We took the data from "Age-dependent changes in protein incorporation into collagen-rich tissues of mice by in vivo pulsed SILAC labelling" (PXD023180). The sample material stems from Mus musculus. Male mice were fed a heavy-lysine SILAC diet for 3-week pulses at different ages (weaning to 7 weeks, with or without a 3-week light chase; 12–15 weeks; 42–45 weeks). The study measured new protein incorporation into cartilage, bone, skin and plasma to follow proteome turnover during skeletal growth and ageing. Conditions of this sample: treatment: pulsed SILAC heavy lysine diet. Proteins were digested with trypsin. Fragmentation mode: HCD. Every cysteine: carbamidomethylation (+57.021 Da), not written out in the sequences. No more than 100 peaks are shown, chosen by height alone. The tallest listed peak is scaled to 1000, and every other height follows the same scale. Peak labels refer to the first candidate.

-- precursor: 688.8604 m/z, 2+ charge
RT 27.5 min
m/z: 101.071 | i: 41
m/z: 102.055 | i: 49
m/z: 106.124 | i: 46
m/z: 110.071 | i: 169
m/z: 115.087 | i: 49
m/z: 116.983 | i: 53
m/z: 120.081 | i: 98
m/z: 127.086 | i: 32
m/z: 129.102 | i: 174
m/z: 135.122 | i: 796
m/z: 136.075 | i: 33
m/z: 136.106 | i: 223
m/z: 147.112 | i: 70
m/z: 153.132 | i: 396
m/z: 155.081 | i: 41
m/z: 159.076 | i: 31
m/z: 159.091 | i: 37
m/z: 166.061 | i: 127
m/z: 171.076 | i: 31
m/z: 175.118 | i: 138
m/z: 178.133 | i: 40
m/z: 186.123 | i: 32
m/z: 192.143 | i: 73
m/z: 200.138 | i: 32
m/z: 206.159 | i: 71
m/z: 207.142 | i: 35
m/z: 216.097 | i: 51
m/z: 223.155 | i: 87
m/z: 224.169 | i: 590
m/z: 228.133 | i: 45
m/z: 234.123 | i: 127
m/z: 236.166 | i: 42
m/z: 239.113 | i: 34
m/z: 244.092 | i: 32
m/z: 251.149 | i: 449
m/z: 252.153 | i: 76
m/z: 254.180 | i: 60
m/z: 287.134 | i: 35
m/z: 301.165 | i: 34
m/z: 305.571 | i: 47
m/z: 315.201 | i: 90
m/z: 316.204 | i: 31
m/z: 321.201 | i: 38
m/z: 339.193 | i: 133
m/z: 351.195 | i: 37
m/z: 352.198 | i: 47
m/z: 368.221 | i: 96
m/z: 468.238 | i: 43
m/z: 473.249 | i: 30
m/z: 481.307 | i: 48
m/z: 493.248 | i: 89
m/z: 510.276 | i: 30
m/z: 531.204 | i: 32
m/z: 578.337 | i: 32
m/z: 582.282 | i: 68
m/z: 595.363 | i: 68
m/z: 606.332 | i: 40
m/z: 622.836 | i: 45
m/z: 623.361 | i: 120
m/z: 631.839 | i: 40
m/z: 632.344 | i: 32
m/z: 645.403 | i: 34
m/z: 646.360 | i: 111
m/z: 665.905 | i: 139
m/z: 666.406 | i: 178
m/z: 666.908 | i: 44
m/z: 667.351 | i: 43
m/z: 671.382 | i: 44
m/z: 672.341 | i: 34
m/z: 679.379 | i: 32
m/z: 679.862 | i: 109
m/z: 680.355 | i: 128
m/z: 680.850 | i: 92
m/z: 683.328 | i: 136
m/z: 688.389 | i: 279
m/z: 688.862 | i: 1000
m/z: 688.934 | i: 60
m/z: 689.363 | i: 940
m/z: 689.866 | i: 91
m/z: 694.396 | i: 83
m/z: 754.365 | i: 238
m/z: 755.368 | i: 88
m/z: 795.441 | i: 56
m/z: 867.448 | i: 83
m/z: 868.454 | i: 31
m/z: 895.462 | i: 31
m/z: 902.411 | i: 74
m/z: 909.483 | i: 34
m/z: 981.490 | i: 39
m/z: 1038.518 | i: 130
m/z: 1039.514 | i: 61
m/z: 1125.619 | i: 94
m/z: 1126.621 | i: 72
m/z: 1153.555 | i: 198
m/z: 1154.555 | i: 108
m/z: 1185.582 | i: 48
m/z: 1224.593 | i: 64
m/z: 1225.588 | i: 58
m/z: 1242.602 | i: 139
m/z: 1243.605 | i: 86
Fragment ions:
* 153.132 = y1
* 224.169 = y2
* 339.193 = y3
* 468.238 = y4
* 582.282 = y5
* 683.328 = y6
* 754.365 = y7
* 867.448 = y8
* 981.490 = y9
* 1185.582 = y11
* 1242.602 = y12
* 192.143 = b2
* 510.276 = b5
* 623.361 = b6
* 694.396 = b7
* 795.441 = b8
* 909.483 = b9
* 1038.518 = b10
* 1153.555 = b11
* 1224.593 = b12
* 135.122 = y1-H2O
* 136.106 = y1-NH3
* 206.159 = y2-H2O
* 207.142 = y2-NH3
* 175.118 = b2-NH3
* 321.201 = b3-H2O
* 493.248 = b5-NH3
* 606.332 = b6-NH3
* 595.363 = a6
* 679.862 = parent-H2O++
* 680.355 = parent-NH3++
* 688.862 = parent++
* 200.138 = internal-NI-CO
* 216.097 = internal-TN
* 228.133 = internal-NI
* 244.092 = internal-NE
* 287.134 = internal-ATN
* 102.055 = immonium E
* 120.081 = immonium F
* 689.363 = parent++ isotope
* 689.866 = parent++ 2nd isotope
* 755.368 = y7 isotope
* 868.454 = y8 isotope
* 1039.514 = b10 isotope
* 1154.555 = b11 isotope
* 1225.588 = b12 isotope
* 1243.605 = y12 isotope
Candidate: K(+6)GFGNIATNEDAK(+6)
Estimated probability: 90%
Chemical formula: C46[13C]12H93N17O21; Theoretical neutral mass: 1375.7135 Da; Matched intensity: 65%; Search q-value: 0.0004; Source protein: Fibrinogen beta chain (Fgb, Q8K0E8); Taxon: Mus musculus; Neutral mass: 1375.706 Da